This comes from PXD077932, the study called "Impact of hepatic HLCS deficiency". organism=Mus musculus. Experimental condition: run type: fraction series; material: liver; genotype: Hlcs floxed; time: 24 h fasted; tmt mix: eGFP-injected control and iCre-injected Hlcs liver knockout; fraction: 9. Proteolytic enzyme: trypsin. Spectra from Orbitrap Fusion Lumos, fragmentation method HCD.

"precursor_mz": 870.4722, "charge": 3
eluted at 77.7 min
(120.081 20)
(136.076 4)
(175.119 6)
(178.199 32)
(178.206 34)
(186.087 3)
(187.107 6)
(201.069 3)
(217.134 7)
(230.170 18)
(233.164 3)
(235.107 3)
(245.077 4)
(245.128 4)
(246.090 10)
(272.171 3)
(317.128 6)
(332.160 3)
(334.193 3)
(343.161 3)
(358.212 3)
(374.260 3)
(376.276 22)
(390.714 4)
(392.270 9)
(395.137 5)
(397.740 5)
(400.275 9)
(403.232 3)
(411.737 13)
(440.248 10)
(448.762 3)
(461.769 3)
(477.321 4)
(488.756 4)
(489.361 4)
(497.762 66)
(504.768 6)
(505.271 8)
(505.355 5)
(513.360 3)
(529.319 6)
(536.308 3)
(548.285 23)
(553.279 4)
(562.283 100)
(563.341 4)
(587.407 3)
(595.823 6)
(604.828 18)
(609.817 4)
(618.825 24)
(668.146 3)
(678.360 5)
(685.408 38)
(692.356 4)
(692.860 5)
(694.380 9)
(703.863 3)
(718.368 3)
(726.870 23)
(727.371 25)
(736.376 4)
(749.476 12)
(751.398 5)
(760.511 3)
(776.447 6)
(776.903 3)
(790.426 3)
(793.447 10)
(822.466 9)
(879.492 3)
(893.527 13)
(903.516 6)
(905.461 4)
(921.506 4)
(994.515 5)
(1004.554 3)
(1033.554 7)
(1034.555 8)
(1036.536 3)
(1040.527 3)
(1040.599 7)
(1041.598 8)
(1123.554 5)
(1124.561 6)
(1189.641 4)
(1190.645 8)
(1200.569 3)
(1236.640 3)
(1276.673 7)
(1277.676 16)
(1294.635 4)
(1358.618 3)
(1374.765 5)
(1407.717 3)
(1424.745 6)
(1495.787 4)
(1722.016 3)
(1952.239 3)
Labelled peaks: immonium F 120.08 | internal-SV 187.11 | cleaved tag 230.17 | internal-FS 235.11 | internal-DE 245.08 | y1 376.28 | b2 400.28 | b6++ 411.74 | b7++ 440.25 | b8-H2O++ 488.76 | y2 489.36 | b8++ 497.76 | b3 513.36 | b9-H2O++ 553.28 | b9++ 562.28 | b10-H2O++ 609.82 | b10++ 618.83 | b5 685.41 | b11++ 692.36 | b11++ M+1 692.86 | b12-H2O++ 726.87 | b12-H2O++ M+1 727.37 | y4 749.48 | b6 822.47 | b7 879.49 | y6 893.53 | b8 994.52 | y7 1040.60 | y7 M+1 1041.60 | b9 1123.55 | b9 M+1 1124.56 | b10 1236.64
ID: (tmt)-AVIGDHGDEIFSVFGSP(ox)FLK(tmt)
Estimated confidence: favoured